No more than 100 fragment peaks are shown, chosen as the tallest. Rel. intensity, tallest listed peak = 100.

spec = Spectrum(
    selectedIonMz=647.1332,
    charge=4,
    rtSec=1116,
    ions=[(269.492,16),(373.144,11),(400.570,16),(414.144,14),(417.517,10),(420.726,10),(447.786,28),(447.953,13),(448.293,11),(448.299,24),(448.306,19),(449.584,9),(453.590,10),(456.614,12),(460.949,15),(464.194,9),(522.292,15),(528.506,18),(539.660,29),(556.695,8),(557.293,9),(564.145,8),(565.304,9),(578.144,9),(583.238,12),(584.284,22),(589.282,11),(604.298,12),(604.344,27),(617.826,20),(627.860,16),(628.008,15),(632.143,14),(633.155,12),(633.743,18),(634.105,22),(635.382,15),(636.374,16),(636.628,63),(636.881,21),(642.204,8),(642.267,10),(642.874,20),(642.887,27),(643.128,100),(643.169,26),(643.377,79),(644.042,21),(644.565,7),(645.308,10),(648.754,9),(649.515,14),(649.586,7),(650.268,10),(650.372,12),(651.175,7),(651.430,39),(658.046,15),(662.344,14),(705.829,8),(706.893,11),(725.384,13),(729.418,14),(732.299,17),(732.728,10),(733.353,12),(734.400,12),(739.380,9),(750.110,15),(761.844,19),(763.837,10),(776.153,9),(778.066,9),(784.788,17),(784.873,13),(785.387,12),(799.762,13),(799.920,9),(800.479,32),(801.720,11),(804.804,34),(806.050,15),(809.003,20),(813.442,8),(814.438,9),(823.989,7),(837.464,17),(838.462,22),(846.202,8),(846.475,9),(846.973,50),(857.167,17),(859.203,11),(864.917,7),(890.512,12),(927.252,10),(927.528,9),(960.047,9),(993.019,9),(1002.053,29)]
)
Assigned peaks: y5 at 651.43, y7^2 at 447.79, y14^3 at 539.66, y19^3 at 750.11, b6 at 650.37, b7 at 813.44, b15^2 at 846.48, y11-H2O^2 at 636.88, y14-NH3^2 at 800.48, y16-NH3^2 at 960.05, b15-H2O^2 at 837.46, precursor-NH3^4 at 642.87
Potential peptides:
* ISHGRVYRRLGLGPESRIHLLR	90%
Modifications: none; Monoisotopic mass: 2584.4939 Da; Error: +3.8 ppm; Protein's organism: Mus musculus; Residues whose order the peaks leave open: I1-H3, G4-V6, R9-E15, S16-R17, I18-R22

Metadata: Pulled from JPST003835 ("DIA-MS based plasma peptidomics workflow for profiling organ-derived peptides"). Material from Mus musculus was analysed. Sample conditions: material: liver; extract: endogenous peptide extract. The peptides under study were measured in the absence of a protease digestion step. These spectra were measured on timsTOF HT.